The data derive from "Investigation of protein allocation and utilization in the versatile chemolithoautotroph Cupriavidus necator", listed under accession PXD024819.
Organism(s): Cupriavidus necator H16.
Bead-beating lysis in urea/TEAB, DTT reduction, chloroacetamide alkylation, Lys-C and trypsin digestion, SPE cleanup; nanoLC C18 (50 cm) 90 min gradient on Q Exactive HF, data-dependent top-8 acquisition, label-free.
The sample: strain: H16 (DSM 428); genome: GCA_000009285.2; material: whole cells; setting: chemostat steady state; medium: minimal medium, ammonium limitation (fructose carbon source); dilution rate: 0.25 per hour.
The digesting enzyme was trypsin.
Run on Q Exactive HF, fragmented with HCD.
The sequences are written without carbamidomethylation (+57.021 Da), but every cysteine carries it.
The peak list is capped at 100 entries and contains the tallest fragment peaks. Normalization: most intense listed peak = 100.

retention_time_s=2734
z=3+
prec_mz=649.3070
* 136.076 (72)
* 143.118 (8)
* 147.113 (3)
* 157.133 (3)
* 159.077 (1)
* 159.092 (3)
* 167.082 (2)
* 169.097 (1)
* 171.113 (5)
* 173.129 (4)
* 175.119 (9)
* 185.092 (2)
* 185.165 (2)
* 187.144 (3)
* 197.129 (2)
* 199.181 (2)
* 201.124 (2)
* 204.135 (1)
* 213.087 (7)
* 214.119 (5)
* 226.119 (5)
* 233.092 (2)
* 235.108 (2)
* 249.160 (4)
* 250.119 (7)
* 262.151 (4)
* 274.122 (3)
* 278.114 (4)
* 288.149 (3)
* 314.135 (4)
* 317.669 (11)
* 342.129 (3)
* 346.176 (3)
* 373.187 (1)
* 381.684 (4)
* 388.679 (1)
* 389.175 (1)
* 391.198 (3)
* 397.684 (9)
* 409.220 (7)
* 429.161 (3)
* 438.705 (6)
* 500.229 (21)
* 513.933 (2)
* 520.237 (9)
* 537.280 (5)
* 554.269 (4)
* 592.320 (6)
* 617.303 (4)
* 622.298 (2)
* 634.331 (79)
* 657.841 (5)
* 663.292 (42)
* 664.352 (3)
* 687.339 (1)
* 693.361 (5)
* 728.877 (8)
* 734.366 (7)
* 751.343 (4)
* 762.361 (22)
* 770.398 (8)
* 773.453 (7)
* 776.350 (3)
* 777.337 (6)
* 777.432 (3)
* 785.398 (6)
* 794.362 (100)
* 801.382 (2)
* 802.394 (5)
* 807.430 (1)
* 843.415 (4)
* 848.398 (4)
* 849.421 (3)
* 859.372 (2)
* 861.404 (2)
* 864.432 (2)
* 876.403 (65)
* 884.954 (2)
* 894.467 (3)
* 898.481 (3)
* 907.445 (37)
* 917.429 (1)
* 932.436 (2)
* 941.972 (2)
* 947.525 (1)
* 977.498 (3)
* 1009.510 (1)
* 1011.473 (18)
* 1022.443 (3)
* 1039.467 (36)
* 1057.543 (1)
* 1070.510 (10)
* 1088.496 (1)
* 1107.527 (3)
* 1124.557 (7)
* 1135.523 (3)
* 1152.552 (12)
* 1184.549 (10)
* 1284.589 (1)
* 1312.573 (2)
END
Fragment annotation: {"y1": 175.119, "y2": 262.151, "y3": 409.220, "y4": 537.280, "y5": 634.331, "y5++": 317.669, "y6": 794.362, "y6++": 397.684, "y7": 907.445, "y8": 1070.510, "y9": 1184.549, "b2": 288.149, "b4": 500.229, "b5": 663.292, "b6": 762.361, "b6++": 381.684, "b7": 876.403, "b7++": 438.705, "b8": 1039.467, "b8++": 520.237, "b9": 1152.552, "b10": 1312.573, "y5-NH3": 617.303, "y6-H2O": 776.350, "y6-NH3": 777.337, "y6-H2O++": 388.679, "y6-NH3++": 389.175, "b7-NH3": 859.372, "b8-NH3": 1022.443, "b9-NH3": 1135.523, "a6": 734.366, "a8": 1011.473, "a9": 1124.557, "a10": 1284.589, "internal PD-CO": 185.092, "internal PD": 213.087, "internal VN": 214.119, "internal PQ": 226.119, "internal FS": 235.108, "internal NY-CO": 250.119, "internal IC": 274.122, "internal NY": 278.114, "internal PQF": 373.187, "internal NYI": 391.198, "imm Y": 136.076}
Possible sequences:
1. RMPDYVNYICPQFSR - 0.99
PTMs: only the fixed ones
Calculated monoisotopic mass: 1944.8975 Da
Precursor mass error: +0.9 ppm
Backbone bonds with an ion: 12 of 14
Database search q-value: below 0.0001
Species: Cupriavidus necator
Observed mass: 1944.899 Da
Order not shown by the fragments: R1-M2, P3-D4